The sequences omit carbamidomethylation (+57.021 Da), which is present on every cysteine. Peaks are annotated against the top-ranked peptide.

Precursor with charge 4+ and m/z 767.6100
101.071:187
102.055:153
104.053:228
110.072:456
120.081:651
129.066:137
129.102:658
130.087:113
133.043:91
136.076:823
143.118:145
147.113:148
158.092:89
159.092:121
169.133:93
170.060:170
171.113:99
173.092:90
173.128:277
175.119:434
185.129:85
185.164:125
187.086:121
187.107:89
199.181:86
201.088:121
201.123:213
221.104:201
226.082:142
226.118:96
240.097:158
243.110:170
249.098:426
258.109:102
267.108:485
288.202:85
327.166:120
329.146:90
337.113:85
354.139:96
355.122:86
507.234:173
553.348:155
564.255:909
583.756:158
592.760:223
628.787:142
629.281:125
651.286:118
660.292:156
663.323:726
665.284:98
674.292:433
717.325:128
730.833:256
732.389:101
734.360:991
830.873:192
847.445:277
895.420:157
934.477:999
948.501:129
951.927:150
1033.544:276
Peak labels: y1 +R = 175.119 | y4 +CAT = 507.234 | y5 +G = 564.255 | y6 +V = 663.323 | y7 +A = 734.360 | y8 +I = 847.445 | y9 +S = 934.477 | y10 +V = 1033.544 | b2 +EH = 267.108 | b4++ +PD = 240.097 | b9++ = 592.760 | b10++ +Y = 674.292 | b11++ +I = 730.833 | b13++ +AE = 830.873 | b15++ +QN = 951.927 | y1-NH3 = 158.092 | b2-H2O = 249.098 | b9-H2O++ = 583.756 | b10-H2O++ = 665.284 | a1 = 102.055 | int(AV-CO) = 143.118 | int(AV) = 171.113 | int(AT) = 173.092 | int(SI-CO) = 173.128 | int(IA) = 185.129 | int(VS) = 187.107 | int(AE) = 201.088 | int(SI) = 201.123 | int(QN) = 243.110 | int(EQ) = 258.109 | int(AEQ) = 329.146 | immonium Q = 101.071 | immonium M = 104.053 | immonium H = 110.072 | immonium F = 120.081 | immonium C(cam) = 133.043 | immonium Y = 136.076
Suggested sequence: EHPDRFIECYIAEQNMVSIAVGCATR selected as M+1
Confidence: 85%
Other candidates: anything else (15%)
Calculated monoisotopic mass: 3065.4157 Da
From protein: Transketolase (TKT, P29401)
Position in protein: 354-379
Organism: Homo sapiens
Observed mass: 3066.411 Da (M+1 peak)
Order not shown by the fragments: E1-H2, P3-D4, R5-C9, A12-E13, Q14-N15, C23-T25

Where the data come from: Sample source (organism): Homo sapiens. The sample: material: primary fibroblasts; treatment: interleukin 1-beta; extract: cytoplasmic fraction; method: Q Exactive, data-dependent, label-free. Peptides were produced with trypsin as the protease. Fragmentation | HCD.